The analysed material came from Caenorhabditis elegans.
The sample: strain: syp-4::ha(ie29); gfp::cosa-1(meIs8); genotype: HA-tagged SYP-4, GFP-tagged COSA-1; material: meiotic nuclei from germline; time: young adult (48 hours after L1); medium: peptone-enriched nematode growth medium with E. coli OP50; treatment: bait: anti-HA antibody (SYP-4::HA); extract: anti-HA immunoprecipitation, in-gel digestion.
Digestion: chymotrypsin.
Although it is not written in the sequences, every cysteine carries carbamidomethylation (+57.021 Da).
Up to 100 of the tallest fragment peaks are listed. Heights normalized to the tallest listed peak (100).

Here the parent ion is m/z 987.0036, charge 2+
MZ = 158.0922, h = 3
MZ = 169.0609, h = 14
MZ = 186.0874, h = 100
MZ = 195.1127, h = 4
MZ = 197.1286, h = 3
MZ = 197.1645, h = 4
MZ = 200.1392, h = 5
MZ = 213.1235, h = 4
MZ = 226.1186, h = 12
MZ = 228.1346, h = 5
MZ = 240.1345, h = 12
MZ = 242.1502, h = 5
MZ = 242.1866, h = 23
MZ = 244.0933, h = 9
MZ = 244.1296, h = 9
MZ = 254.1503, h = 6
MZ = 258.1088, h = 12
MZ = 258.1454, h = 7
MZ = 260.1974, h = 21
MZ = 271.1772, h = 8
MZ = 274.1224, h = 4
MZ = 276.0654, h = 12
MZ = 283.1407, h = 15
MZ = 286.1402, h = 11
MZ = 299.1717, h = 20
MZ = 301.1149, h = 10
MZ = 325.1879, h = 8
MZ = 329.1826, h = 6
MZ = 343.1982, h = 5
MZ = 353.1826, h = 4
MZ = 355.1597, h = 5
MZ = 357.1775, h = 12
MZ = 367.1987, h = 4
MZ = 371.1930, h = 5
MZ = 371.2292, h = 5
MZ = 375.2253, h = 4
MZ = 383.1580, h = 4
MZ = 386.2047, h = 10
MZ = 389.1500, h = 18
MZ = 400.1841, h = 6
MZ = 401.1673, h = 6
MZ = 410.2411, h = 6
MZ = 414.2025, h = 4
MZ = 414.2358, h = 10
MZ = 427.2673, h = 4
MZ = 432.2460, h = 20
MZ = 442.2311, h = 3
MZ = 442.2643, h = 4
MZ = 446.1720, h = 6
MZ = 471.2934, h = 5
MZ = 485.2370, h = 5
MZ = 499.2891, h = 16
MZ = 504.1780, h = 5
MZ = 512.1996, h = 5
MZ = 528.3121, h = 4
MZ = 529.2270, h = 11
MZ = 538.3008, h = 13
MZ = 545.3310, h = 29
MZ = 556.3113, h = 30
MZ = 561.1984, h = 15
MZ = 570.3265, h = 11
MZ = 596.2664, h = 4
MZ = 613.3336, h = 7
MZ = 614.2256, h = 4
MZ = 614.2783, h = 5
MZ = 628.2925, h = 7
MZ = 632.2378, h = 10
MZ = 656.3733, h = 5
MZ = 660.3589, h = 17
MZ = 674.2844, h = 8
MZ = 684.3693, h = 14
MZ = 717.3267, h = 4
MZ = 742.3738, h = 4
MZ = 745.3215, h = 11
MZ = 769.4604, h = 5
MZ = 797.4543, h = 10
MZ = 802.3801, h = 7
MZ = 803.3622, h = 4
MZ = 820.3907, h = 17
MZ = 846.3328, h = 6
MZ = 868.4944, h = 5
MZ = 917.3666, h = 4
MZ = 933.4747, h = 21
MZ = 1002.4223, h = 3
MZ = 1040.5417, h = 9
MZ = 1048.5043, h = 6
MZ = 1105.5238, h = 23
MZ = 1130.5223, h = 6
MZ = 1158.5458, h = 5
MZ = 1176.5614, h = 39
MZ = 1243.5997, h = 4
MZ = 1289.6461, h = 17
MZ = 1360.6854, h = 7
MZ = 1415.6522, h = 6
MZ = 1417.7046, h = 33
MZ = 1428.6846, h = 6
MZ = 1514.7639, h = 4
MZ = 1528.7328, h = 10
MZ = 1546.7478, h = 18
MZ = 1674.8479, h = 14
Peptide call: ANIKEGAIAGDLCDLGDKL (99%)
Molecular formula: C83H141N23O30S; Calculated mass: 1971.9935 Da; Error: -0.5 ppm; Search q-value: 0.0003; Protein: Peptidase M24 domain-containing protein (CELE_W08E12.7, Q9N5B3); Protein positions: 48-66; Species: Caenorhabditis elegans; Precursor neutral mass: 1971.993 Da
Labelled peaks: 158.09 [a2+]; 169.06 [b2-NH3+]; 186.09 [b2+]; 200.14 [internal NI-CO]; 228.13 [internal NI]; 240.13 [internal KE-H2O]; 242.15 [internal GAI]; 242.19 [y2-H2O+]; 244.09 [internal AGD]; 244.13 [internal DK]; 258.11 [internal EGA]; 258.15 [internal KE]; 260.20 [y2+]; 271.18 [a3+]; 274.12 [internal LC]; 276.07 [internal CD]; 286.14 [internal GDL]; 299.17 [b3+]; 357.18 [internal IAGD]; 371.19 [internal EGAI]; 371.23 [internal IKE]; 375.23 [y3+]; 386.20 [internal KEGA]; 389.15 [internal DLC]; 401.17 [internal DLGD]; 410.24 [b4-NH3+]; 414.24 [y4-H2O+]; 427.27 [b4+]; 432.25 [y4+]; 446.17 [internal GDLC]; 504.18 [internal DLCD]; 528.31 [a5+]; 538.30 [b5-H2O+]; 545.33 [y5+]; 556.31 [b5+]; 613.33 [b6+]; 656.37 [a7+]; 660.36 [y6+]; 684.37 [b7+]; 769.46 [a8+]; 797.45 [b8+]; 802.38 [y7-H2O+]; 803.36 [y7-NH3+]; 820.39 [y7+]; 868.49 [b9+]; 933.47 [y8+]; 1040.54 [b11+]; 1048.50 [y9+]; 1105.52 [y10+]; 1158.55 [y11-H2O+]; 1176.56 [y11+]; 1289.65 [y12+]; 1360.69 [y13+]; 1417.70 [y14+]; 1428.68 [b14+]; 1528.73 [y15-H2O+]; 1546.75 [y15+]; 1674.85 [y16+]